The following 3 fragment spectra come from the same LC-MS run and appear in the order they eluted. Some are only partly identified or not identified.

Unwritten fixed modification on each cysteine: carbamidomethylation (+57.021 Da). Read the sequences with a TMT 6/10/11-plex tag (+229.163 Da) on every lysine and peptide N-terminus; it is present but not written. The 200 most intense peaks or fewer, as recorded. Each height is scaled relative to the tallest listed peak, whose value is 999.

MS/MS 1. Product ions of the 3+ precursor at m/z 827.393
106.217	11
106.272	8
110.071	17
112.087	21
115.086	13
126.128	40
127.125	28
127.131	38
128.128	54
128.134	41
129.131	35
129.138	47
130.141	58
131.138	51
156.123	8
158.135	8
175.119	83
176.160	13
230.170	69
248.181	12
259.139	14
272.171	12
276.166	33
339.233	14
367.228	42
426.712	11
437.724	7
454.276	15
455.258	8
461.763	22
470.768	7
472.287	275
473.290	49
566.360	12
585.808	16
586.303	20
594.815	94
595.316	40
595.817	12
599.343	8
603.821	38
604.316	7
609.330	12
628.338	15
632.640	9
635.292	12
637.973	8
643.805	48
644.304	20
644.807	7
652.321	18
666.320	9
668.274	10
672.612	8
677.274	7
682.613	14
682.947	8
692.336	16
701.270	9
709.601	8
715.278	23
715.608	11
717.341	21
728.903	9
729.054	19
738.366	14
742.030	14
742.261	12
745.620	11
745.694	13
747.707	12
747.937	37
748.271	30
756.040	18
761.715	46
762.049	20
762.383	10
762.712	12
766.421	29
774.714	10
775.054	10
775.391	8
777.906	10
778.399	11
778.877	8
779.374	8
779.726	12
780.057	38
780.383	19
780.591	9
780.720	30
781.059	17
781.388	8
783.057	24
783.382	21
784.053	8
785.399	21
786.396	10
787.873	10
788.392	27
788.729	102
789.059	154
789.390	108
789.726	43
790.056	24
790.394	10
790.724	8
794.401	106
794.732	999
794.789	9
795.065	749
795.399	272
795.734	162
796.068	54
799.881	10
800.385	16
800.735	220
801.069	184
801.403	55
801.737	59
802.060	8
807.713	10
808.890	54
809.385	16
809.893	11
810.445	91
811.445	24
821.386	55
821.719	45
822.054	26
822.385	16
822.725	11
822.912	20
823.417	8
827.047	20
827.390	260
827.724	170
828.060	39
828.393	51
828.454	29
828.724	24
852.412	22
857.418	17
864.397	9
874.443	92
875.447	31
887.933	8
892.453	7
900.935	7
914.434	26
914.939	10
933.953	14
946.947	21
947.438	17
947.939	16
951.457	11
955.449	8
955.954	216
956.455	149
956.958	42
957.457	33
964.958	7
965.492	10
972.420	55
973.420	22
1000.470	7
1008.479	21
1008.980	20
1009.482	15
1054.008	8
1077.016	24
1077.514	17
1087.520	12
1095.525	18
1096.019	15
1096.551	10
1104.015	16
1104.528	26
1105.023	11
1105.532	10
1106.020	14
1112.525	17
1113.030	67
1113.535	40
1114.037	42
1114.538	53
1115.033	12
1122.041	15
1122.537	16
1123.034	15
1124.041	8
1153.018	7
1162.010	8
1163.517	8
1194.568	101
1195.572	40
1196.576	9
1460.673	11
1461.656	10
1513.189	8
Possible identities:
1) HNQENINDHERPNT[Phospho]PVTR	99%
Elemental formula: C96[13C]4H160N34[15N]O37P
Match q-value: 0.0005
Precursor neutral mass: 2479.157 Da
Interpreted peaks: 110.071 = Imm-H, 112.087 = Imm-R-NH3, 126.128 = reporter, 127.125 = reporter, 127.131 = reporter, 128.128 = reporter, 128.134 = reporter, 129.131 = reporter, 129.138 = reporter, 130.141 = reporter, 131.138 = reporter, 175.119 = y1, 230.170 = whole tag, 259.139 = y2-NH3, 276.166 = y2, 339.233 = a1, 367.228 = b1, 426.712 = b5++, 454.276 = y4-H2O, 455.258 = y4-NH3, 461.763 = y8-H3PO4++, 472.287 = y4, 473.290 = y4 iso1, 594.815 = y10-H3PO4++, 595.316 = y10-H3PO4++ iso1, 595.817 = y10-H3PO4++ iso2, 609.330 = b3, 635.292 = y5-H2O, 643.805 = y10++, 644.304 = y10++ iso1, 644.807 = y10++ iso2, 652.321 = y11-H3PO4++, 666.320 = b9++, 738.366 = b4, 766.421 = y7-H3PO4, 794.732 = precursor-H3PO4+++, 795.065 = precursor-H3PO4+++ iso1, 795.399 = precursor-H3PO4+++ iso2, 795.734 = precursor-H3PO4+++ iso3, 799.881 = b11-H2O++, 800.385 = b11-NH3++, 808.890 = b11++, 809.385 = b11++ iso1, 809.893 = b11++ iso2, 821.386 = precursor-H2O+++, 821.719 = precursor-H2O+++ iso1, 822.054 = precursor-H2O+++ iso2, 822.385 = precursor-H2O+++ iso3, 822.912 = y14-H3PO4++, 823.417 = y14-H3PO4++ iso1, 827.390 = precursor+++, 827.724 = precursor+++ iso1, 828.060 = precursor+++ iso2, 828.393 = precursor+++ iso3, 852.412 = b5, 857.418 = b12++, 864.397 = y7, 914.434 = b13++, 914.939 = b13++ iso1, 951.457 = y16-H3PO4++, 955.954 = b14-H3PO4++, 956.455 = b14-H3PO4++ iso1, 956.958 = b14-H3PO4++ iso2, 957.457 = b14-H3PO4++ iso3, 965.492 = b6, 1008.479 = y17-H3PO4++, 1008.980 = y17-H3PO4++ iso1, 1009.482 = y17-H3PO4++ iso2, 1054.008 = b16-H3PO4++, 1104.528 = b17-H3PO4++, 1105.023 = b17-H3PO4++ iso1, 1105.532 = b17-H3PO4++ iso2, 1194.568 = b8, 1195.572 = b8 iso1, 1196.576 = b8 iso2, 1460.673 = b10

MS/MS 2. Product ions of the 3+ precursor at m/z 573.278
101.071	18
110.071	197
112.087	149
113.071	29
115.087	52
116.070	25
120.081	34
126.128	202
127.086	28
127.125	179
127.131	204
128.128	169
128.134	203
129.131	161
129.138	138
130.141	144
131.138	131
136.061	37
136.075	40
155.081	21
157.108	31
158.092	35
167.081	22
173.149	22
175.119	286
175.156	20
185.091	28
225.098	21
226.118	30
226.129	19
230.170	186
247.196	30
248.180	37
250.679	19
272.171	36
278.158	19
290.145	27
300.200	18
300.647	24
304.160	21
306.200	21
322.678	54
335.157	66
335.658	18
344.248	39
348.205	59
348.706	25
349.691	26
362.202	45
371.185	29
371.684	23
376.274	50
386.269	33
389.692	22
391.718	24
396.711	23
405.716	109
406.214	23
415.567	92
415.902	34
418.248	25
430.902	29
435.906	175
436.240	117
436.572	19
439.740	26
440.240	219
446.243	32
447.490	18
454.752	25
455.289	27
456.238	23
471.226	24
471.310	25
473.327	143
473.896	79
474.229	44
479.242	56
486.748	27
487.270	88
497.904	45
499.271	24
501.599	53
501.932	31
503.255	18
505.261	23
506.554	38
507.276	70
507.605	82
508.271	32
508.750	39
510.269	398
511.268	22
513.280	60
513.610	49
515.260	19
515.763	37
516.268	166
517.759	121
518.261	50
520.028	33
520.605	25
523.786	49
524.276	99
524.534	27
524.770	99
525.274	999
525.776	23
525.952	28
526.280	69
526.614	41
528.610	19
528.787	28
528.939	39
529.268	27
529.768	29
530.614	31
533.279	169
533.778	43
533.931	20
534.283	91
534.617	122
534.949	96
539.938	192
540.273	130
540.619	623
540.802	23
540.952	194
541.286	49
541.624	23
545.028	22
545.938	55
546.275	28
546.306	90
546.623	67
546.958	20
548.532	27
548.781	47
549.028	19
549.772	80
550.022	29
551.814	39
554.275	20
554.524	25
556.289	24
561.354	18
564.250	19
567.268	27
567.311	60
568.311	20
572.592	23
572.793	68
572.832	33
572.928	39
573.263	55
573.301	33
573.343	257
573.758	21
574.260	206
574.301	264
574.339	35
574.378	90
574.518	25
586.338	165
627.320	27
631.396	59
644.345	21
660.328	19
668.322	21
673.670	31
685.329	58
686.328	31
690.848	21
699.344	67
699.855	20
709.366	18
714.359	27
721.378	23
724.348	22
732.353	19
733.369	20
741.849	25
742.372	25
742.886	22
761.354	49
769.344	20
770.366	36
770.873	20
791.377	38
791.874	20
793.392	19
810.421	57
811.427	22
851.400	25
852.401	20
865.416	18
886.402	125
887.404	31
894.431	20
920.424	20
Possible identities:
1) LQDHSPS[Phospho]PSRER	70%
2) LQDHS[Phospho]PSPSRER	20%
Too few site-determining ions to place the modification firmly.
Precursor neutral mass: 1716.812 Da
Interpreted peaks, taking the likeliest candidate: 101.071 = Imm-Q, 110.071 = Imm-H, 112.087 = Imm-R-NH3, 126.128 = reporter, 127.125 = reporter, 127.131 = reporter, 128.128 = reporter, 128.134 = reporter, 129.131 = reporter, 129.138 = reporter, 130.141 = reporter, 131.138 = reporter, 157.108 = y1-H2O, 158.092 = y1-NH3, 175.119 = y1, 230.170 = whole tag, 304.160 = y2, 322.678 = y5++, 362.202 = b4++, 396.711 = b5-H2O++, 405.716 = b5++, 406.214 = b5++ iso1, 471.310 = b2, 517.759 = y9-H3PO4++, 518.261 = y9-H3PO4++ iso1, 540.619 = precursor-H3PO4+++, 540.952 = precursor-H3PO4+++ iso1, 541.286 = precursor-H3PO4+++ iso2, 541.624 = precursor-H3PO4+++ iso3, 567.268 = precursor-H2O+++, 586.338 = b3, 627.320 = y5-NH3, 644.345 = y5, 793.392 = b5-NH3, 810.421 = b5, 811.427 = b5 iso1

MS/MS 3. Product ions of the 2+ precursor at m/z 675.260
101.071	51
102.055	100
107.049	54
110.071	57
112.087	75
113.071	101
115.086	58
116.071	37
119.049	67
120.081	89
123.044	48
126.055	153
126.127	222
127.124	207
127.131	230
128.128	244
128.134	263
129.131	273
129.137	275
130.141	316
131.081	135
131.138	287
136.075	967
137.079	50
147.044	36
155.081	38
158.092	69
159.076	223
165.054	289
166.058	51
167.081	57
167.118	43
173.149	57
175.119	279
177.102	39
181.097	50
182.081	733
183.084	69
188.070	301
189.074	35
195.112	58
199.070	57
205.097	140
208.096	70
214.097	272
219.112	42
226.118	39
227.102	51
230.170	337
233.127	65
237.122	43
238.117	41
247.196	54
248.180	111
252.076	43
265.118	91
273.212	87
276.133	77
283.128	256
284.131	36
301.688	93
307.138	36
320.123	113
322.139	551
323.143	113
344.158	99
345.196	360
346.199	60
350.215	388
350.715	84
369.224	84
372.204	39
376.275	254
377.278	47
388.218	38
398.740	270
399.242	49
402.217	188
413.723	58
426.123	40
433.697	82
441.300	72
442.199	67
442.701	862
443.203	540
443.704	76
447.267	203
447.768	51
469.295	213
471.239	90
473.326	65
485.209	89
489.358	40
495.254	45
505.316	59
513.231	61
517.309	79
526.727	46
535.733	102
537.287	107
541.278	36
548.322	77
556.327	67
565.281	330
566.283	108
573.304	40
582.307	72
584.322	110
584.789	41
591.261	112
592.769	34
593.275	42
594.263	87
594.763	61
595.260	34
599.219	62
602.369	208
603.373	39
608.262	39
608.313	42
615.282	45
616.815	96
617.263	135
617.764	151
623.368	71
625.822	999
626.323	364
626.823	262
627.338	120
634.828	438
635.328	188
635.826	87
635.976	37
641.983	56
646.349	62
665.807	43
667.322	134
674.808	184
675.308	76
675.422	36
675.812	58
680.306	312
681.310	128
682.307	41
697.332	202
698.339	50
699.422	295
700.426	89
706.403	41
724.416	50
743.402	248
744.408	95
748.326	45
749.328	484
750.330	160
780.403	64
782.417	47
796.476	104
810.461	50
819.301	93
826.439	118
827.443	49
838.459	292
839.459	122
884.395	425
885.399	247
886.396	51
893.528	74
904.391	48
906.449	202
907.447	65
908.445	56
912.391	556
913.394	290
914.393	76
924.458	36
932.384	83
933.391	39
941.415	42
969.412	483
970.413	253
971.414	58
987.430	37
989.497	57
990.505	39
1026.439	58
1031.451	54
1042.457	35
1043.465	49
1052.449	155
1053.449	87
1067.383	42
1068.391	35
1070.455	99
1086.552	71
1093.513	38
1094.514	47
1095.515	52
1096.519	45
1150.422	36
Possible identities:
1) DGYDS[Phospho]YGTY	99%
Elemental formula: C54[13C]4H78N10[15N]O24P
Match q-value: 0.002
Precursor neutral mass: 1348.505 Da
Interpreted peaks: 126.127 = reporter, 127.124 = reporter, 127.131 = reporter, 128.128 = reporter, 128.134 = reporter, 129.131 = reporter, 129.137 = reporter, 130.141 = reporter, 131.138 = reporter, 136.075 = Imm-Y, 137.079 = Imm-Y iso1, 182.081 = y1, 183.084 = y1 iso1, 230.170 = whole tag, 265.118 = y2-H2O, 283.128 = y2, 284.131 = y2 iso1, 322.139 = y3-H2O, 323.143 = y3-H2O iso1, 345.196 = b1, 346.199 = b1 iso1, 402.217 = b2, 537.287 = a3, 565.281 = b3, 566.283 = b3 iso1, 680.306 = b4, 681.310 = b4 iso1, 682.307 = b4 iso2, 749.328 = b5-H3PO4, 750.330 = b5-H3PO4 iso1, 912.391 = b6-H3PO4, 913.394 = b6-H3PO4 iso1, 914.393 = b6-H3PO4 iso2, 969.412 = b7-H3PO4, 970.413 = b7-H3PO4 iso1, 971.414 = b7-H3PO4 iso2, 1067.383 = b7, 1068.391 = b7 iso1, 1070.455 = b8-H3PO4, 1150.422 = b8-H2O

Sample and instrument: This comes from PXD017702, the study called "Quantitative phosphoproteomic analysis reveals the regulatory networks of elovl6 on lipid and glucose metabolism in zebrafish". Origin (species): Danio rerio. The sample: material: liver; extract: IMAC phosphopeptide enrichment; tmt mix: wild type and elovl6 knockout livers. Proteins were cut into peptides with trypsin. These are HCD spectra acquired on Q Exactive Plus.